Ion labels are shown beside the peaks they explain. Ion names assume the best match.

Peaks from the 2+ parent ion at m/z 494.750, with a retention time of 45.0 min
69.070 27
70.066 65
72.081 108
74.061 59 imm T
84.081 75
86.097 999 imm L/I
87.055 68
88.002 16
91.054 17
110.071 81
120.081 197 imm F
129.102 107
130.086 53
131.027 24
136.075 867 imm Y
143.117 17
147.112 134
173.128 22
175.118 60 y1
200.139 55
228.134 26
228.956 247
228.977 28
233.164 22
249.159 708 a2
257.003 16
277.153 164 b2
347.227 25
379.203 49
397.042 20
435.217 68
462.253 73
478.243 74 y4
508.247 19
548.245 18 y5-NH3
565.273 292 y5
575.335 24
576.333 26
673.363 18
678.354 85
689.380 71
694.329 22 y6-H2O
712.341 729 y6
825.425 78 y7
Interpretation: YLFSTAMR
Confidence in the match: 0.99
Other candidates: none
Chemical formula: C45H69N11O12S | Matched intensity: 72% | Cleavages seen: 5 of 7 | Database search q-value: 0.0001 | Protein: Periodic tryptophan protein 2 (PWP2, P25635) | Protein positions: 815-822 | Species: Saccharomyces cerevisiae
Apparently also in the isolation window: IQHELGINIDSLK, 3+, precursor 493.94. Ions: y1 147.112, y3 347.227, y4 462.253, b4 508.247, y5 575.335, b6 678.354, y6 689.380

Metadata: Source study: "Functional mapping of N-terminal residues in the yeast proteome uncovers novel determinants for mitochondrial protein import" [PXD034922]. Source organism: Saccharomyces cerevisiae. Sample conditions: strain: BY4741; material: cells; genotype: NAT3-protein A tagged; treatment: bait Nat3p (NatB); extract: IgG affinity purification of translating ribosomes (sel-TRAP). The proteins had been digested by trypsin. Mass spectrometer Q Exactive, fragmentation HCD.